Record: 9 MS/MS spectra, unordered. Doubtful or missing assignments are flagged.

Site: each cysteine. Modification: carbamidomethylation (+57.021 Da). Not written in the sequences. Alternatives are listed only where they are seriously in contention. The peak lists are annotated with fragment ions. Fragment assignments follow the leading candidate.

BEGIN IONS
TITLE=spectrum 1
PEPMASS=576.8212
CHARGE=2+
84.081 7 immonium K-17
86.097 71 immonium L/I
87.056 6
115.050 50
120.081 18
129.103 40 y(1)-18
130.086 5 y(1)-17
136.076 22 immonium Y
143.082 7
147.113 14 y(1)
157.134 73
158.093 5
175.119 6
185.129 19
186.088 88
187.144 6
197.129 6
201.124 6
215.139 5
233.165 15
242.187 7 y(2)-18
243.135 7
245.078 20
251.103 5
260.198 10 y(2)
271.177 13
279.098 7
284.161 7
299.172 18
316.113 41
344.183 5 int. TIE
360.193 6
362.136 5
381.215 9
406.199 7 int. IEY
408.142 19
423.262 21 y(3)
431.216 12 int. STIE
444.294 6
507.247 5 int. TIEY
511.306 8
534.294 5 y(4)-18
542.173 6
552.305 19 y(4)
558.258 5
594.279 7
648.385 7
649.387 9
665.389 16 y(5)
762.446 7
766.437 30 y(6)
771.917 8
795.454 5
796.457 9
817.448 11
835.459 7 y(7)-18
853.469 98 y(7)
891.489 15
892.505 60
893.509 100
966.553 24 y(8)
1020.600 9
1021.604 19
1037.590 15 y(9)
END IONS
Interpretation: (ac)-AALSTIEYLK via the M+2 peak [90%]
Calculated mass: 1149.6281 Da
Bonds covered: 9 of 9
Measured neutral mass: 1151.628 Da (M+2 peak)

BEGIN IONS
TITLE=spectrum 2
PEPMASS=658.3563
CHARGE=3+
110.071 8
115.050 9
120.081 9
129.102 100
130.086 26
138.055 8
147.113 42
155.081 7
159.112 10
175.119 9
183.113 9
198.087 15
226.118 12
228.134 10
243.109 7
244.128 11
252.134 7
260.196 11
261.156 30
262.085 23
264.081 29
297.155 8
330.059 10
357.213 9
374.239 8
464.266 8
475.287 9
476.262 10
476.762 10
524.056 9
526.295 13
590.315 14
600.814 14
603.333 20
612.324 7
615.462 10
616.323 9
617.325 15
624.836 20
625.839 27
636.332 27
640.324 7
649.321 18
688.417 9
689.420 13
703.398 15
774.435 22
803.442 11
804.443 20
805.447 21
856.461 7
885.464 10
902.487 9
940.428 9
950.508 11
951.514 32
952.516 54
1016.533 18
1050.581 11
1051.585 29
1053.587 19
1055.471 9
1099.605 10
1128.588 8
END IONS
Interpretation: unknown
Measured neutral mass: 1972.047 Da

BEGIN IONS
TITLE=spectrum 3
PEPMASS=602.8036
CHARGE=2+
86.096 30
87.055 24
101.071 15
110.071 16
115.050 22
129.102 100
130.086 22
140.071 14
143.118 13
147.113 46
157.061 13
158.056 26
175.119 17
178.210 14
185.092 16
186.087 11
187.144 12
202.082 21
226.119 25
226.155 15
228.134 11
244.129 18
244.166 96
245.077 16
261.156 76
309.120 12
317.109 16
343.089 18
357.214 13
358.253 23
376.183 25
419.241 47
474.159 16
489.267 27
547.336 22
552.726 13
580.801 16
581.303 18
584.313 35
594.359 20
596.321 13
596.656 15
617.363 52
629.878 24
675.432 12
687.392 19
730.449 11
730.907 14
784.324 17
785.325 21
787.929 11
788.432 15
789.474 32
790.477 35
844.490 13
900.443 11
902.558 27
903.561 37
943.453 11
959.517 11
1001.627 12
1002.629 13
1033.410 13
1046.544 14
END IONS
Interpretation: no peptide assigned
Measured neutral mass: 1203.593 Da

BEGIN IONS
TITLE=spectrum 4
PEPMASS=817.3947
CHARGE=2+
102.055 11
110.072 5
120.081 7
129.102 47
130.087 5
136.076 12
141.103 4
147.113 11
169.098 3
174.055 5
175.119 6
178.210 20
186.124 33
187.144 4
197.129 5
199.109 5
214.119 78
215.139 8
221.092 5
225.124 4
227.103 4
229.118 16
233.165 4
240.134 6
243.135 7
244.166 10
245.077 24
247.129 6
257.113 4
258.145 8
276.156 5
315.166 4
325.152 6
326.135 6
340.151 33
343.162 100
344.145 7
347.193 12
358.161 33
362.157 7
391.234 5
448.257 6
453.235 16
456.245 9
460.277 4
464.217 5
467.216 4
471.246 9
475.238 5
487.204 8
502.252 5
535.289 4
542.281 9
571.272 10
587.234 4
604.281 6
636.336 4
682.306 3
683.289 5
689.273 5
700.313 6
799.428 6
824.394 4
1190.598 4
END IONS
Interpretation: none found
Measured neutral mass: 1632.775 Da

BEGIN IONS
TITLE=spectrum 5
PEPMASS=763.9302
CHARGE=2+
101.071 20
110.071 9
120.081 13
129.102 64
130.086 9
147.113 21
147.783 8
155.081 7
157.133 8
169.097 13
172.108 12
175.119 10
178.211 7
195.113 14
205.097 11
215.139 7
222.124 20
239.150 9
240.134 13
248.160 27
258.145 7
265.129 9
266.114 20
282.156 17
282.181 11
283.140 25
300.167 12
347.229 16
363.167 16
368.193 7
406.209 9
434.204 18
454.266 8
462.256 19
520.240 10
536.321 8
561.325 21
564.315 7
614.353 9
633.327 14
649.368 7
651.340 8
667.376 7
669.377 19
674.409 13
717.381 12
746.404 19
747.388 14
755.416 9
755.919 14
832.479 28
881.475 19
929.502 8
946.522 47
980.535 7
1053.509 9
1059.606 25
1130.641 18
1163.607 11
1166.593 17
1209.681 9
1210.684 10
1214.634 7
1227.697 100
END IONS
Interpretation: unknown
Measured neutral mass: 1525.846 Da

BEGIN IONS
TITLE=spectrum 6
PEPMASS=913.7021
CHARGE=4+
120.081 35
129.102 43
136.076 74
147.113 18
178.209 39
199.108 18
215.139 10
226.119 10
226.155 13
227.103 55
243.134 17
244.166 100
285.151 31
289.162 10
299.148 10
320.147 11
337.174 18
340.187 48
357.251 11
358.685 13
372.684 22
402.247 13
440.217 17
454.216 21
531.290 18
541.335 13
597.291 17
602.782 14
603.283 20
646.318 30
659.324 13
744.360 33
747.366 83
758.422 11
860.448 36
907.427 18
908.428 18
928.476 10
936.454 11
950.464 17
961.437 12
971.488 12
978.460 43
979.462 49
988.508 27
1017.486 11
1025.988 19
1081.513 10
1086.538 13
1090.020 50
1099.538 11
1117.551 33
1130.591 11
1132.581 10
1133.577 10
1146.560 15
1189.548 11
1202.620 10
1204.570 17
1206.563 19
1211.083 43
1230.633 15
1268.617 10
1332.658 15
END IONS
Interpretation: unassigned
Measured neutral mass: 3650.779 Da

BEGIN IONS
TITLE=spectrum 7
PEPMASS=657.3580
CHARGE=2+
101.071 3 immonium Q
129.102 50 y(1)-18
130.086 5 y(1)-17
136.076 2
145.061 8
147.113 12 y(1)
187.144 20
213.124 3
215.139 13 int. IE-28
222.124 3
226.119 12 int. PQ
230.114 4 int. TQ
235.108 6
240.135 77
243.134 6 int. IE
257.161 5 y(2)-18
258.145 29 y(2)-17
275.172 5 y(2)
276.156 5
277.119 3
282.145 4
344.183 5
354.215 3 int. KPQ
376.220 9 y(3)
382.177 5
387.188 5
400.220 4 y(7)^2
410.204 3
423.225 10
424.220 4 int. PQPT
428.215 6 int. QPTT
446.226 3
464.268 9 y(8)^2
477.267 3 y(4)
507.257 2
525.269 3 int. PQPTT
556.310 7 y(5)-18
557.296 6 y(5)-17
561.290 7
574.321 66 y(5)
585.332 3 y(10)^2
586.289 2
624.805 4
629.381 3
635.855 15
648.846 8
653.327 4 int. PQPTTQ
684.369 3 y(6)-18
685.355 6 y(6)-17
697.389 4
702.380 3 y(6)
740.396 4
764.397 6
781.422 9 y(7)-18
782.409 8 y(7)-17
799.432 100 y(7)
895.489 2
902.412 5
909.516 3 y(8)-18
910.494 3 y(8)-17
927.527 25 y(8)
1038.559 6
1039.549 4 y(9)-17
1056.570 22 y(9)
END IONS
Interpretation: (ac)-TIEKPQPTTQK via the M+1 peak [99%]
Calculated mass: 1311.7034 Da
Bonds covered: 10 of 10
Measured neutral mass: 1312.701 Da (M+1 peak)

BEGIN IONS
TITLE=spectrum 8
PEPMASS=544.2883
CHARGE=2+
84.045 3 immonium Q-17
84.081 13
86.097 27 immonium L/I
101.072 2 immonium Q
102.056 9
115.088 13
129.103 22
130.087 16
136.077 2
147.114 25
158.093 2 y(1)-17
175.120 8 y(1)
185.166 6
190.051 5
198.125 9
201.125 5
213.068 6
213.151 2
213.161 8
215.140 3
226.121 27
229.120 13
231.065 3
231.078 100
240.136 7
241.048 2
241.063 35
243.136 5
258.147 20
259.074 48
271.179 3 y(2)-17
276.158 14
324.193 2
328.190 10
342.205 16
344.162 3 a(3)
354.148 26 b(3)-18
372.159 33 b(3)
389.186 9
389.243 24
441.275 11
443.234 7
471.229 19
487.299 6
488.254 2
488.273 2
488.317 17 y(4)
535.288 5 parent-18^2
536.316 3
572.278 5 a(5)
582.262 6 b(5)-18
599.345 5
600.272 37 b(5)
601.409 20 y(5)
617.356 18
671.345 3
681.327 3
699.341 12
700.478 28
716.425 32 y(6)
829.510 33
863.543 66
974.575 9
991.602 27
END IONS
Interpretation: (ac)-QSNN(deam)ISLIR [95%]
Calculated mass: 1086.5669 Da
Bonds covered: 4 of 8
Measured neutral mass: 1086.562 Da

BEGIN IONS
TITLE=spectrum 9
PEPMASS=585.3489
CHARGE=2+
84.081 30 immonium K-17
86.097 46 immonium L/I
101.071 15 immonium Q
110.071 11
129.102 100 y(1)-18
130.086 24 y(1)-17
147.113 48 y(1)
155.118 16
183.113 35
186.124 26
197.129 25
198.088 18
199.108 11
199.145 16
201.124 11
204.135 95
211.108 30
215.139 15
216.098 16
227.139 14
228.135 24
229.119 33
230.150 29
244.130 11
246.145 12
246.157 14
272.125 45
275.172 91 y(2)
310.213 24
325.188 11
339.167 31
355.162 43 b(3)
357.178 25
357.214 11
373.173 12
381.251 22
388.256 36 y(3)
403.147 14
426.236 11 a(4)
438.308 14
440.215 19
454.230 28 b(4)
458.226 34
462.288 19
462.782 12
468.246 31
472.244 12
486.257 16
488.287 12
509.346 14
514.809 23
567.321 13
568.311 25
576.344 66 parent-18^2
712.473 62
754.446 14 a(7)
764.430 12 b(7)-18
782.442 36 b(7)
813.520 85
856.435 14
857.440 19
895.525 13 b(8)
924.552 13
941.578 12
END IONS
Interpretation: (pyro)-QKN(deam)VIKSIQK [99%]
Calculated mass: 1168.6816 Da
Bonds covered: 5 of 9
Measured neutral mass: 1168.683 Da

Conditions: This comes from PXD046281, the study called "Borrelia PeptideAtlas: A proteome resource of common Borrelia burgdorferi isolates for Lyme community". Source species: Borreliella burgdorferi.